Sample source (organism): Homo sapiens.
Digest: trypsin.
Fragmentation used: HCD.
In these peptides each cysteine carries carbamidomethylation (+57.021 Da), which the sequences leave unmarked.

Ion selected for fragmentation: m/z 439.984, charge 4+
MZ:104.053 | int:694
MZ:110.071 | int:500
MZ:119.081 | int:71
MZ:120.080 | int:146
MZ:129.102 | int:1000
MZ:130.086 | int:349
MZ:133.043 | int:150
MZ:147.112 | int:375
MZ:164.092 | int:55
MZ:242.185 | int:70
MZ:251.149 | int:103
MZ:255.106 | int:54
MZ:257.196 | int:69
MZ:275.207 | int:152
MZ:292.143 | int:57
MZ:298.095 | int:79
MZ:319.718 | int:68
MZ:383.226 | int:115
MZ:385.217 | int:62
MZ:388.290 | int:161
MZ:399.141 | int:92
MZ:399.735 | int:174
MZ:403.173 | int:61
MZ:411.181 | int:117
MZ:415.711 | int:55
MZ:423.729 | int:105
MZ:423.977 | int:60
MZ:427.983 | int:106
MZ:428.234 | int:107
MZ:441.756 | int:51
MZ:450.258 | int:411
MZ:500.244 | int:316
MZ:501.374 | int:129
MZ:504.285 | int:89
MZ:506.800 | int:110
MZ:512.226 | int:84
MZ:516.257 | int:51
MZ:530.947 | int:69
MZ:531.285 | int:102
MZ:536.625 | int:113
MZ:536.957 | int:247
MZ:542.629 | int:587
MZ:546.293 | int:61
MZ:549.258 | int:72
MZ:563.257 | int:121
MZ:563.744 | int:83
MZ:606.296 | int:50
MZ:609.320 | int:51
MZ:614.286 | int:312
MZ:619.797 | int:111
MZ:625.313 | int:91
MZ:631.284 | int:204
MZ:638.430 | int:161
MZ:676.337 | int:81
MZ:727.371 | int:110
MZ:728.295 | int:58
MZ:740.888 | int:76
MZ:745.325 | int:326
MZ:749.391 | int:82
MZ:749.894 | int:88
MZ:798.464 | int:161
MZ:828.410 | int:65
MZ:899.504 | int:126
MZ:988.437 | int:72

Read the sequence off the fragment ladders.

Converting the precursor at m/z 439.984 (4+) to neutral mass gives 1755.907 Da.

The y series goes from the C-terminus, and its starting value is water plus a proton (19.018):
y1 147.112: +128.094 = K
y2 275.207: +128.095 = K
y3 388.290: +113.083 = L/I
y4 501.374: +113.084 = L/I
y5 638.430: +137.056 = H
y6 798.464: +160.034 = C(+57.02)
y7 899.504: +101.040 = T
The last y ion falls 857.41 short of MH+, which corresponds to residues not identified by this step

b series (read from the N-terminus; start 1.007, a proton):
b 403.173: +402.166 = residues not identified by this step
b 516.257: +113.084 = L/I
b 631.284: +115.027 = D
b 745.325: +114.041 = N

The complement of y 899.504 lies 113.09 from b 745.325: L/I

Reading, N- to C-terminus: [402.166]LDNLTCHLLKK (unresolved stretches are given as masses). I and L are not distinguished.

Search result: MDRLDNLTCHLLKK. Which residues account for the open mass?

The gap of 402.166 is MDR, calculated 402.169.
Total: 1755.912 Da calculated, 1755.907 Da from the precursor.

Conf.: high
Annotation:
104.053  immonium M
110.071  immonium H
129.102  y1-H2O+
130.086  y1-NH3+
133.043  immonium C(cam)
147.112  y1+
242.185  internal LK
251.149  internal HL
257.196  y2-H2O+
275.207  y2+
298.095  internal CH
319.718  y5++
385.217  internal DRL
388.290  y3+
399.141  internal TCH
399.735  y6++
403.173  b3+
411.181  internal CHL
450.258  y7++
500.244  internal DRLD
501.374  y4+
504.285  y12+++
506.800  y8++
512.226  internal LTCH
516.257  b4+
542.629  y13+++
631.284  b5+
638.430  y5+
728.295  b6-NH3+
745.325  b6+
798.464  y6+
899.504  y7+